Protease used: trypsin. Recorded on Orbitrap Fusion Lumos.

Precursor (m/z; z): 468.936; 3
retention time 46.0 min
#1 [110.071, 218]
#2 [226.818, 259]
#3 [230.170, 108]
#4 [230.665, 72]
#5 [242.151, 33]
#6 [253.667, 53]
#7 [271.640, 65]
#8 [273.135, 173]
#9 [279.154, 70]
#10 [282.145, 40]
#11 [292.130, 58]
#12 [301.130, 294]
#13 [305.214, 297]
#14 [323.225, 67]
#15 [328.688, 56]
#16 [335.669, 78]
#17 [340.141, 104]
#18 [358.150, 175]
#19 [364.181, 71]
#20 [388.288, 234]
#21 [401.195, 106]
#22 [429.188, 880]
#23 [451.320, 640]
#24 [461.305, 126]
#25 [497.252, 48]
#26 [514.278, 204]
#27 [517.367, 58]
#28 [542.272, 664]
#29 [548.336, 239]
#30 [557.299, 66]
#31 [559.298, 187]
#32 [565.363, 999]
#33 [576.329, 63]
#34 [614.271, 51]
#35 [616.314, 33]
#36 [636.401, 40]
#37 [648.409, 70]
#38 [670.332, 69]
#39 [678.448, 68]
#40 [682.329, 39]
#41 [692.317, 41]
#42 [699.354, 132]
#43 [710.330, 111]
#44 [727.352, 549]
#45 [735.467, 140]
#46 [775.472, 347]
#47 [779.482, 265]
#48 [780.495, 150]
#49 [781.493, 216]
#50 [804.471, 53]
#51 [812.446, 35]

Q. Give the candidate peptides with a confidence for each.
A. HYGALQGLNK[TMTpro] (99%)

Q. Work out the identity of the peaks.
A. 110.071: imm H; 242.151: int(LQ); 271.640: b5++; 273.135: a2; 292.130: int(YGA); 301.130: b2; 305.214: intact tag; 335.669: b6++; 340.141: b3-H2O; 358.150: b3; 364.181: b7++; 401.195: a4; 429.188: b4; 451.320: y1; 514.278: a5; 542.272: b5; 548.336: y2-NH3; 565.363: y2; 670.332: b6; 678.448: y3; 699.354: a7; 710.330: b7-NH3; 727.352: b7; 735.467: y4

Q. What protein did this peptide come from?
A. 2,3-bisphosphoglycerate-dependent phosphoglycerate mutase (gpmA, Q6MJP3), residues 89 to 98.

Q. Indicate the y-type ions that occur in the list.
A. y1, y2, y3 and y4.

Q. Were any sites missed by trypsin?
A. Zero.

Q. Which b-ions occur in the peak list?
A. b2, b3, b4, b5, b6 and b7.